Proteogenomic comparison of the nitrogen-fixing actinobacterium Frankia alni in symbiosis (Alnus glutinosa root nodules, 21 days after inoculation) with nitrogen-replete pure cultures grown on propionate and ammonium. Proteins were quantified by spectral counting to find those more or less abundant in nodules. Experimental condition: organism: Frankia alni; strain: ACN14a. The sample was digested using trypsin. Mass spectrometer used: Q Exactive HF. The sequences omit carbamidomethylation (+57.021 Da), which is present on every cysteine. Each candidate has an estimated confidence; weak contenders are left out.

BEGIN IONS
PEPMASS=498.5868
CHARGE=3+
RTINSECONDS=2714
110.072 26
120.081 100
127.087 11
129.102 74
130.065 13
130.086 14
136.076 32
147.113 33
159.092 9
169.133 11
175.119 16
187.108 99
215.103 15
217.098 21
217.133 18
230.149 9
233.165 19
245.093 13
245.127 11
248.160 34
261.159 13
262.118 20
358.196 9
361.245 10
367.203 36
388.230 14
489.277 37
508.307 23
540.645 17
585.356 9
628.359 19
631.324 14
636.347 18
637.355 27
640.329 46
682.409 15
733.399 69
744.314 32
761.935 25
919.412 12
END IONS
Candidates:
  DVERDEIEFITK [firm]
Modified residues: none
Explained intensity: 52%
Neutral mass: 1492.739 Da
Order not fixed by the main ion series: D1-V2, E3-E6, E8-F9
Identified fragments: Imm-F = 120.081 | a2 = 187.108 | y1-H2O = 129.102 | y10^2 = 640.329 | y2 = 248.160 | y1 = 147.113 | b6 = 744.314 | y5 = 637.355 | internal-FI-CO = 233.165 | b2 = 215.103 | y1-NH3 = 130.086 | y10-H2O^2 = 631.324 | internal-FI = 261.159 | y3 = 361.245 | y2-H2O = 230.149